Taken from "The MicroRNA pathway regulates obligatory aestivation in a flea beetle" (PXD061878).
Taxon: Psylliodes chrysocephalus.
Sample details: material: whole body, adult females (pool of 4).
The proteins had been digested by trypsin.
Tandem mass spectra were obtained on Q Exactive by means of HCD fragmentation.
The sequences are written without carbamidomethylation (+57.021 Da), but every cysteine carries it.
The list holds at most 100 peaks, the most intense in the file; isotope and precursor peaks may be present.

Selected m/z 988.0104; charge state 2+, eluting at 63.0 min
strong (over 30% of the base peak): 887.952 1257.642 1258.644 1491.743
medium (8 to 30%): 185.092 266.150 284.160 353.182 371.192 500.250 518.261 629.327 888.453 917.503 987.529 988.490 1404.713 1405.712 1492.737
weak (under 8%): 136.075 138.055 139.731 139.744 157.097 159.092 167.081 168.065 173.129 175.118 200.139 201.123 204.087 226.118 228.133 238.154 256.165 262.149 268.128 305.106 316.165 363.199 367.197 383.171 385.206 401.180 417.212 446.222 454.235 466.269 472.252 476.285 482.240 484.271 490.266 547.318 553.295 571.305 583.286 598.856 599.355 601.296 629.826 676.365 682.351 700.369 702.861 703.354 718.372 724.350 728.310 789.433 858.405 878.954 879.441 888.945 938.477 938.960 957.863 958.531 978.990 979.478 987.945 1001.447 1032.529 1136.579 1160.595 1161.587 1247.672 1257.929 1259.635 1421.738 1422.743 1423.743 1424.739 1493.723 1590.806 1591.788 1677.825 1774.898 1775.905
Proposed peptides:
* VTPSVSFPQDQLEALTSR - very strong, 99%
Molecular formula: C86H139N23O30
Monoisotopic mass: 1974.0058 Da
Precursor error: +0.2 ppm
Share of listed intensity explained: 73%
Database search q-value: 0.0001
Protein match: Malate dehydrogenase, mitochondrial (PSYICH_LOCUS1346, A0A9P0CJV0)
Precursor neutral mass: 1974.006 Da
Order not shown by the fragments: none
Assigned peaks: 175.118 -> y1; 262.149 -> y2; 363.199 -> y3; 476.285 -> y4; 547.318 -> y5; 676.365 -> y6; 789.433 -> y7; 917.503 -> y8; 1032.529 -> y9; 1160.595 -> y10; 1257.642 -> y11; 629.327 -> y11²⁺; 1404.713 -> y12; 702.861 -> y12²⁺; 1491.743 -> y13; 1590.806 -> y14; 1677.825 -> y15; 1774.898 -> y16; 887.952 -> y16²⁺; 938.477 -> y17²⁺; 201.123 -> b2; 385.206 -> b4; 484.271 -> b5; 571.305 -> b6; 718.372 -> b7; 878.954 -> y16-H2O²⁺; 879.441 -> y16-NH3²⁺; 367.197 -> b4-H2O; 466.269 -> b5-H2O; 553.295 -> b6-H2O; 700.369 -> b7-H2O; 173.129 -> a2; 978.990 -> precursor-H2O²⁺; 979.478 -> precursor-NH3²⁺; 157.097 -> PS-CO internal; 167.081 -> PS-H2O internal; 185.092 -> PS internal; 226.118 -> PQ internal; 266.150 -> PSV-H2O internal; 284.160 -> PSV internal; 353.182 -> QLE-H2O internal; 371.192 -> QLE internal; 518.261 -> PSVSF internal; 629.826 -> y11²⁺+i; 888.453 -> y16²⁺+i; 1258.644 -> y11+i; 1405.712 -> y12+i; 1492.737 -> y13+i; 1775.905 -> y16+i